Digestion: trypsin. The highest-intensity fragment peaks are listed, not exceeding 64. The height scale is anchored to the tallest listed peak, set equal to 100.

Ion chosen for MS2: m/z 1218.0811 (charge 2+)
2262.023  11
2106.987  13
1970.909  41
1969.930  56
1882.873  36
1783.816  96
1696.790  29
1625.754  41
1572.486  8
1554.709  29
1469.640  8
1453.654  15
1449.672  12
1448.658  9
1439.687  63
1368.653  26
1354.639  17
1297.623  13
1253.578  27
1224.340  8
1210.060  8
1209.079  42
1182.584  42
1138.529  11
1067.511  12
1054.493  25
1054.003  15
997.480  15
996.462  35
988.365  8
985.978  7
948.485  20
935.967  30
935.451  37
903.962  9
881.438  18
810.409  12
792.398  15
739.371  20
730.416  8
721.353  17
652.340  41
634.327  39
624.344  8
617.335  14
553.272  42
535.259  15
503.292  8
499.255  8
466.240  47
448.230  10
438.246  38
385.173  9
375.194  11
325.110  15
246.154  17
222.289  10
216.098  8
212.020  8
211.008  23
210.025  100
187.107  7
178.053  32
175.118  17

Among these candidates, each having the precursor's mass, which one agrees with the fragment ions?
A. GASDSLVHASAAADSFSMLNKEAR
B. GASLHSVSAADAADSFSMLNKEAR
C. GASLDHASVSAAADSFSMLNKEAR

Choice B, GASLHSVSAADAADSFSMLNKEAR. The counts of b and y ions that match are 16 for A, 30 for B and 18 for C.

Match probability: 0.99
Fragment assignments:
175.118	y1
187.107	internal SV
216.098	b3
246.154	y2
375.194	y3
438.246	a5
448.230	b5-H2O
466.240	b5
503.292	y4
535.259	b6-H2O
553.272	b6
617.335	y5
624.344	a7
634.327	b7-H2O
652.340	b7
721.353	b8-H2O
730.416	y6
739.371	b8
792.398	b9-H2O
810.409	b9
881.438	b10
948.485	y8
996.462	b11
1054.003	y20^2
1067.511	b12
1138.529	b13
1182.584	y10
1209.079	parent-H2O^2
1253.578	b14
1297.623	y11
1368.653	y12
1439.687	y13
1469.640	b16-H2O
1554.709	y14
1625.754	y15
1696.790	y16
1783.816	y17
1882.873	y18
1969.930	y19
2106.987	y20